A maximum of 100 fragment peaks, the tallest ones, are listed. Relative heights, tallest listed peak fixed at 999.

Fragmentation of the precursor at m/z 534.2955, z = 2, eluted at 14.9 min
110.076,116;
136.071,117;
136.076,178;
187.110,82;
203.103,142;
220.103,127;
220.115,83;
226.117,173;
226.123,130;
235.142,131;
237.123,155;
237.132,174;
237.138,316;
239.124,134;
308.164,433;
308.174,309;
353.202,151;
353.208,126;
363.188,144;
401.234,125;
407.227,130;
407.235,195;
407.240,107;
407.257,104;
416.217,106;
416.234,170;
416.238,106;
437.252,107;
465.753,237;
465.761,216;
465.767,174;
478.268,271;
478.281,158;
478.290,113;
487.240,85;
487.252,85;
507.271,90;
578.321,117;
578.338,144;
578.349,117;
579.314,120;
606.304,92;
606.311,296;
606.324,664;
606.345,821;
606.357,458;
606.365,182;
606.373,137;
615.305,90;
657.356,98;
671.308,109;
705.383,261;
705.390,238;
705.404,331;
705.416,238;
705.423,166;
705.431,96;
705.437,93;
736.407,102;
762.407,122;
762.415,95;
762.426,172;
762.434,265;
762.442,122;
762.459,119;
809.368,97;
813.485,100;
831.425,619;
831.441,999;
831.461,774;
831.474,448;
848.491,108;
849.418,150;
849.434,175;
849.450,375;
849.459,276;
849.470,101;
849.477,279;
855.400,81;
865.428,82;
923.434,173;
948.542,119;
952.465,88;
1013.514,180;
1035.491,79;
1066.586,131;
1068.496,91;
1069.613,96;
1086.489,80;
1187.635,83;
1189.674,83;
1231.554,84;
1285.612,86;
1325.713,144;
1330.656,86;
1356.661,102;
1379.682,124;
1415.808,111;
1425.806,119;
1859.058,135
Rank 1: VHAVAGAVGSVT [0.99]
Modified residues: none
Elemental formula: C46H78N14O15
Calculated monoisotopic mass: 1066.5771 Da
Matched intensity: 27%
Bonds covered: 9 of 11
Protein match: Peroxisomal membrane protein PMP34 (SLC25A17, O43808)
Position in protein: 11-22
Precursor neutral mass: 1066.576 Da
Order taken from the database: V1-H2, G6-A7
Peak identities: b2 at 237.132; b3 at 308.174; b8++ at 353.208; y4 at 363.188; b4 at 407.240; b10-H2O++ at 416.234; b11-H2O++ at 465.761; b5 at 478.281; a7 at 578.338; b7 at 606.345; b8 at 705.404; b9 at 762.426; b10-H2O at 831.441; y10 at 831.461; b10 at 849.459; b11 at 948.542

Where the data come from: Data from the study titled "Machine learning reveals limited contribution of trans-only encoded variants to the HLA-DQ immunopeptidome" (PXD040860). Sample: Homo sapiens. Recorded for this sample: run type: fraction series; strain: IHW09043; material: HLA-homozygous B lymphoblastoid cells; medium: RPMI with 15% fetal bovine serum and sodium pyruvate; extract: HLA-DQ-bound peptides (SPVL3 antibody affinity eluate); fraction: RP-HPLC fraction 17. Enzyme: none (no digestion step). Source instrument: TripleTOF 5600.